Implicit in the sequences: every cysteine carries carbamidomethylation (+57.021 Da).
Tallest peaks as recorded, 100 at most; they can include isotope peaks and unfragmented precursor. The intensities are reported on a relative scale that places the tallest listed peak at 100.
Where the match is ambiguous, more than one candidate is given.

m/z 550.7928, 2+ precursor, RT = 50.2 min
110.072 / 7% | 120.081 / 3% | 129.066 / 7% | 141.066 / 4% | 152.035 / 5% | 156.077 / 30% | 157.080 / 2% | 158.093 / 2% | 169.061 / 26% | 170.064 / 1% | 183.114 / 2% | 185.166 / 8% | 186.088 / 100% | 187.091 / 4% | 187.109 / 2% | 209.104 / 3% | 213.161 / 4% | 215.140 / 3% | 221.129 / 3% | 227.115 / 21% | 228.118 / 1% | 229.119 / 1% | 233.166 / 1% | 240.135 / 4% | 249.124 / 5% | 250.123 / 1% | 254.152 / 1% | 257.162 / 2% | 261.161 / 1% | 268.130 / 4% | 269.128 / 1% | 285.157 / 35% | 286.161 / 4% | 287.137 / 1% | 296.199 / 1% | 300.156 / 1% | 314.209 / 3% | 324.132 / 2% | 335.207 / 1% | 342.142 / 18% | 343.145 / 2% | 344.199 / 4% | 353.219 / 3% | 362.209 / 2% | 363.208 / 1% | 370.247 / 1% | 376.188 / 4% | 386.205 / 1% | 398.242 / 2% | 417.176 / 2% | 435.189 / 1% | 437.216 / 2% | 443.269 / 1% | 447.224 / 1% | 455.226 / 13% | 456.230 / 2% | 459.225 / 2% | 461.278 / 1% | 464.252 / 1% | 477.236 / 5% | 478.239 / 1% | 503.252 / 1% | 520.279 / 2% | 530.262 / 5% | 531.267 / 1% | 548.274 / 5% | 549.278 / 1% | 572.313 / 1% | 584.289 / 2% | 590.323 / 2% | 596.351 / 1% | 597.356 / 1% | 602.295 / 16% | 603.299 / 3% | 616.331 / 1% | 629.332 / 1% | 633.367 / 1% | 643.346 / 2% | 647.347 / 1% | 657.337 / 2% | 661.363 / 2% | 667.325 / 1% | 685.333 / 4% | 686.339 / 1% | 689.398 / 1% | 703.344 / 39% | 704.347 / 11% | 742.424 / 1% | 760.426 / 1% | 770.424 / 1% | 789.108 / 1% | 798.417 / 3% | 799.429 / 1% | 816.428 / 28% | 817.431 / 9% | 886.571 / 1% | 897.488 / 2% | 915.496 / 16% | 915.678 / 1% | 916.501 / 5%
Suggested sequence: GQVITFLDAH
Confidence in the match: 99%
Alternative assignments: nothing close
Modified residues: none | Formula: C50H77N13O15 | Theoretical neutral mass: 1099.5662 Da | Mass error: +4.4 ppm | Backbone bonds with an ion: 8 of 9 | Residues the ladder does not order: G1-Q2
Fragment matches: 110.07: imm(H), 120.08: imm(F), 156.08: y1, 157.08: y1 isotope, 158.09: a2, 169.06: b2-NH3, 170.06: b2-NH3 isotope, 185.17: internal VI-CO, 186.09: b2, 187.09: b2 isotope, 209.10: y2-H2O, 213.16: internal VI, 215.14: internal IT, 221.13: internal TF-CO, 227.12: y2, 228.12: y2 isotope, 229.12: internal LD, 233.17: internal FL-CO, 249.12: internal TF, 257.16: a3, 261.16: internal FL, 268.13: b3-NH3, 285.16: b3, 286.16: b3 isotope, 296.20: internal VIT-H2O, 300.16: internal LDA, 314.21: internal VIT, 324.13: y3-H2O, 342.14: y3, 343.15: y3 isotope, 344.20: internal ITF-H2O, 362.21: internal ITF, 370.25: a4, 376.19: internal FLD, 398.24: b4, 437.22: y4-H2O, 447.22: internal FLDA, 455.23: y4, 456.23: y4 isotope, 461.28: internal VITF, 477.24: internal TFLD, 478.24: internal TFLD isotope, 584.29: y5-H2O, 602.30: y5, 603.30: y5 isotope, 629.33: b6-NH3, 685.33: y6-H2O, 686.34: y6-H2O isotope, 703.34: y6, 704.35: y6 isotope, 798.42: y7-H2O, 816.43: y7, 817.43: y7 isotope, 897.49: y8-H2O, 915.50: y8, 916.50: y8 isotope

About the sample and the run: The specimen is from Homo sapiens. Ion dissociation was performed by HCD.